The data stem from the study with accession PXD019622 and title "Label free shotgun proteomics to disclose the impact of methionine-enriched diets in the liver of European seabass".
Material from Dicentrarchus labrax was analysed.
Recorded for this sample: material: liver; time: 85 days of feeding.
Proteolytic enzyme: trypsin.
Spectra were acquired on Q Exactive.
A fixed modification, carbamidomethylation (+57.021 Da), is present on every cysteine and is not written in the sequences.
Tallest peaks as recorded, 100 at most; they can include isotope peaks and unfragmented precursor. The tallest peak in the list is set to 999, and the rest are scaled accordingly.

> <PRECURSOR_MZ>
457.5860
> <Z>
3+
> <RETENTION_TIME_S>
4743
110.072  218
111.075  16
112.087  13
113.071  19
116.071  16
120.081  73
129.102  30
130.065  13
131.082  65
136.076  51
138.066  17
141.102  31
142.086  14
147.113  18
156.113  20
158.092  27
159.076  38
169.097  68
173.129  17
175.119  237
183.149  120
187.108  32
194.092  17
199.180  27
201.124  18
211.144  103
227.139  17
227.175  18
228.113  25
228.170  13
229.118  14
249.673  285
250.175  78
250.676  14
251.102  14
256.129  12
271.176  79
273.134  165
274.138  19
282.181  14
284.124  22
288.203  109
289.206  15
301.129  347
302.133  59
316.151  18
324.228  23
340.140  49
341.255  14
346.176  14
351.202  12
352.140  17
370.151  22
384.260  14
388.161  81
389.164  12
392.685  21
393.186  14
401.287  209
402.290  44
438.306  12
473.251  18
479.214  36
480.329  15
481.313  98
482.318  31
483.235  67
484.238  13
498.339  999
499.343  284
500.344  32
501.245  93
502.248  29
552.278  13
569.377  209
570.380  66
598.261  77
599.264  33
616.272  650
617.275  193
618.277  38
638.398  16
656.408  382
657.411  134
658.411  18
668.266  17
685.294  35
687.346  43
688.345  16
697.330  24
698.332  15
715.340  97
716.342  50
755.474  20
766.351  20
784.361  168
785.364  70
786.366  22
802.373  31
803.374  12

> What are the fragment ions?
175.119 is y1 +R | 288.203 is y2 +L | 401.287 is y3 +L | 498.339 is y4 +P | 249.673 is y4++ | 569.377 is y5 +A | 656.408 is y6 +S | 755.474 is y7 +V | 301.129 is b2 +HY | 388.161 is b3 +S | 501.245 is b4 +L | 616.272 is b5 +D | 715.340 is b6 +V | 802.373 is b7 +S | 158.092 is y1-NH3 | 271.176 is y2-NH3 | 384.260 is y3-NH3 | 480.329 is y4-H2O | 481.313 is y4-NH3 | 638.398 is y6-H2O | 370.151 is b3-H2O | 483.235 is b4-H2O | 598.261 is b5-H2O | 697.330 is b6-H2O | 784.361 is b7-H2O | 392.685 is b7-H2O++ | 273.134 is a2 | 473.251 is a4 | 687.346 is a6 | 131.082 is SA-CO internal | 141.102 is AP-CO internal | 159.076 is SA internal | 169.097 is AP internal | 173.129 is SL-CO internal | 183.149 is PL-CO internal | 187.108 is VS internal | 199.180 is LL-CO internal | 201.124 is SL internal | 211.144 is PL internal | 227.175 is LL internal | 229.118 is LD internal | 251.102 is YS internal | 256.129 is SAP internal | 282.181 is APL internal | 284.124 is DVS-H2O internal | 302.133 is DVS internal | 316.151 is SLD internal | 324.228 is PLL internal | 479.214 is YSLD internal | 110.072 is imm. H | 112.087 is imm. R-NH3 | 136.076 is imm. Y | 111.075 is imm. H isotope | 250.175 is y4++ isotope | 250.676 is y4++ 2nd isotope | 274.138 is a2 isotope | 289.206 is y2 isotope | 389.164 is b3 isotope | 393.186 is b7-H2O++ isotope | 402.290 is y3 isotope | 482.318 is y4-NH3 isotope | 484.238 is b4-H2O isotope | 499.343 is y4 isotope | 500.344 is y4 2nd isotope | 502.248 is b4 isotope | 570.380 is y5 isotope | 599.264 is b5-H2O isotope | 617.275 is b5 isotope | 618.277 is b5 2nd isotope | 657.411 is y6 isotope | 658.411 is y6 2nd isotope | 688.345 is a6 isotope | 698.332 is b6-H2O isotope | 716.342 is b6 isotope | 785.364 is b7-H2O isotope | 786.366 is b7-H2O 2nd isotope | 803.374 is b7 isotope

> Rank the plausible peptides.
HYSLDVSAPLLR
Confidence: almost certain
Also possible: nothing close

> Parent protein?
Succinate-semialdehyde dehydrogenase (A0A8P4G5P1), residues 41 to 52 (shared; other genes: 3).

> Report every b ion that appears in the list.
b2, b3, b4, b5, b6 and b7.

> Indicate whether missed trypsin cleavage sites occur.
No.